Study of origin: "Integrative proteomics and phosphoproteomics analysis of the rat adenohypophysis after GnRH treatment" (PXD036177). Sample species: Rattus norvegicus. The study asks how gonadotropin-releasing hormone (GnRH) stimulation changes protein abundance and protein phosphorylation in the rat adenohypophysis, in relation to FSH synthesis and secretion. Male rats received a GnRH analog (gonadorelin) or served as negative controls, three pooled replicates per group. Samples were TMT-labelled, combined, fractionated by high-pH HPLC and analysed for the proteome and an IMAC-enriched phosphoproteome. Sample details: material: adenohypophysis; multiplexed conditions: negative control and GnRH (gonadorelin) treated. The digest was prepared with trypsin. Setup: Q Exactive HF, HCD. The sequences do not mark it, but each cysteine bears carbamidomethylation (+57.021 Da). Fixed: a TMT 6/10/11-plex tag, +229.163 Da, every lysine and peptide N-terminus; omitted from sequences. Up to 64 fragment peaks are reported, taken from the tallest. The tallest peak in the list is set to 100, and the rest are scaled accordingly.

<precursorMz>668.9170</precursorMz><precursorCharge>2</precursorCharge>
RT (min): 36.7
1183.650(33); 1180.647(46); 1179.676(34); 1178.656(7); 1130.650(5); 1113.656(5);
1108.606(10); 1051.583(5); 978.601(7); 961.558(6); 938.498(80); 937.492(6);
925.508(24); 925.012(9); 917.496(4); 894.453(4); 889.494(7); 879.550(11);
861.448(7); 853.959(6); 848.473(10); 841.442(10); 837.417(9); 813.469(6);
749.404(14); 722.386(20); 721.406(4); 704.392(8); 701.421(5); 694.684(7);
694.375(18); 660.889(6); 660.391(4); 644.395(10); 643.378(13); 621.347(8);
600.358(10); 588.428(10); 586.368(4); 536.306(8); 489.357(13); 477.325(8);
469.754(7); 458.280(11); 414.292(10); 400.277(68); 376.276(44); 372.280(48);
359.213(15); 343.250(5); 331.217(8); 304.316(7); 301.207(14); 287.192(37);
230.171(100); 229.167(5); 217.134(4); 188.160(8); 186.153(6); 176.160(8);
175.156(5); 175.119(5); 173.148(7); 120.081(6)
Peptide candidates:
#1 EVYQVLK, probability 0.99
PTMs: only the fixed ones | Calculated mass: 1335.8168 Da | Error: +2.0 ppm | Explained intensity: 27% | Cleavages seen: 6 of 6 | Measured neutral mass: 1335.819 Da
Peak assignments: {"230.17": "cleaved tag", "331.22": "a1", "359.21": "b1", "376.28": "y1", "458.28": "b2", "489.36": "y2", "588.43": "y3", "621.35": "b3", "721.41": "a4", "749.40": "b4", "848.47": "b5", "879.55": "y5", "961.56": "b6"}
Likely also present: AIADNVKDWCK (3+), giving b2 414.29, y2 536.31, b4 600.36, y3 722.39, b6 813.47, y4 837.42